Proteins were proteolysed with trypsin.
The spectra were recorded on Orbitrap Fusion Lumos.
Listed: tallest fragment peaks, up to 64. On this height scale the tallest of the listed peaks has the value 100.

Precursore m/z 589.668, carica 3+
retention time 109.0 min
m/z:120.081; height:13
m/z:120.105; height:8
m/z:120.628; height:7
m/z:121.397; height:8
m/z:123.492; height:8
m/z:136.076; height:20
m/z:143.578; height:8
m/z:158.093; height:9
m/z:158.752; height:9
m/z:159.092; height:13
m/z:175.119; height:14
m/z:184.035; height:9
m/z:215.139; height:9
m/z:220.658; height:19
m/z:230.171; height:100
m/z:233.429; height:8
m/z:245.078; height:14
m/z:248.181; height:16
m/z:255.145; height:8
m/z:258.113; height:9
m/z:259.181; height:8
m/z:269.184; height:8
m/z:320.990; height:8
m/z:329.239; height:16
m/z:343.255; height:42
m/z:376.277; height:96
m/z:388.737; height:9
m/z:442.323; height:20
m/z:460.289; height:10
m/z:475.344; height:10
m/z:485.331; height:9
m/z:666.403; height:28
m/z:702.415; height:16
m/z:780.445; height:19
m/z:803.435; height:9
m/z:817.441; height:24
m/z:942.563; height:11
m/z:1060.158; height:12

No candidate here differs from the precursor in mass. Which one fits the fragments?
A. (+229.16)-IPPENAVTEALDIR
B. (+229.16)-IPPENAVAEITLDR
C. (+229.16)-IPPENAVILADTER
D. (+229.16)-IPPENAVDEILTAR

It's D: (+229.16)-IPPENAVDEILTAR.

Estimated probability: 99%
What each peak is: 158.093 is y1-NH3+, 175.119 is y1+, 230.171 is cleaved tag, 343.255 is b1+, 460.289 is y4+, 666.403 is b4+, 702.415 is y6+, 780.445 is b5+, 817.441 is y7+